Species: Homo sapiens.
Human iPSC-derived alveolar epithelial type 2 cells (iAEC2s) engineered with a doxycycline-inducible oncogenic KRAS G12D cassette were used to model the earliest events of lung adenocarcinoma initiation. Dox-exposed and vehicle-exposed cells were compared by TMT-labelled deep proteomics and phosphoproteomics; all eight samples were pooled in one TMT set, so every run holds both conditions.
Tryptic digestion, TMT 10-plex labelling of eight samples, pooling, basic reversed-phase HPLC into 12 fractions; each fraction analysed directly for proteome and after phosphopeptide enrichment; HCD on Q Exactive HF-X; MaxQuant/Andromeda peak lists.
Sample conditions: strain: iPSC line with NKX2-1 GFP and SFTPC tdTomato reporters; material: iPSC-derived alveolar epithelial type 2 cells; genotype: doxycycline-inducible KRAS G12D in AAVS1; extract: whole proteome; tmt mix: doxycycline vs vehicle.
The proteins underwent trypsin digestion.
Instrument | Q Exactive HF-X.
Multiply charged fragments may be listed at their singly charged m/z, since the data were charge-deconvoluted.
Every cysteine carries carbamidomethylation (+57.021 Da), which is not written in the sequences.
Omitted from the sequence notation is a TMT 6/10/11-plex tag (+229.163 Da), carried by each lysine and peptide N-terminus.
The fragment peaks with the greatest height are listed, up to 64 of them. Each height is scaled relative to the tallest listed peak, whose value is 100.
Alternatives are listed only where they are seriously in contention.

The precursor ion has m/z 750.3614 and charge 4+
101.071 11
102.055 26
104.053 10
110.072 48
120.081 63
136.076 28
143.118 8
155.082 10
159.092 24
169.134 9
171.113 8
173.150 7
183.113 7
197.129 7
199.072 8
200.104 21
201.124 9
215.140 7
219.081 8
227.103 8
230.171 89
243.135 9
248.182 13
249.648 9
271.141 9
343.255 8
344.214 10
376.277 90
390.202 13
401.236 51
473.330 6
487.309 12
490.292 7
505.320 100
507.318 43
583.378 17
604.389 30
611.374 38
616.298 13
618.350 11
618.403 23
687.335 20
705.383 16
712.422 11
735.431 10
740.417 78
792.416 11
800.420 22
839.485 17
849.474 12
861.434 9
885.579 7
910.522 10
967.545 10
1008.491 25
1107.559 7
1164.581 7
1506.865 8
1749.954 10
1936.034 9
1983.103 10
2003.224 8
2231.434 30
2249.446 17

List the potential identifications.
IM(+15.99)QSSSEVGYDAM(+15.99)AGDFVNMVEK 99%

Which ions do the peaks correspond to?
376.28: y1 +K, 505.32: y2 +E, 604.39: y3 +V, 735.43: y4 +M, 849.47: y5 +N, 343.26: b1 +I, 490.29: b2 +M(+15.99), 618.35: b3 +Q, 705.38: b4 +S, 792.42: b5 +S, 1008.49: b7 +SE, 1107.56: b8 +V, 1164.58: b9 +G, 487.31: y2-H2O, 861.43: b6-H2O, 101.07: immonium Q, 102.06: immonium E, 104.05: immonium M, 120.08: immonium F, 136.08: immonium Y, 230.17: tag ion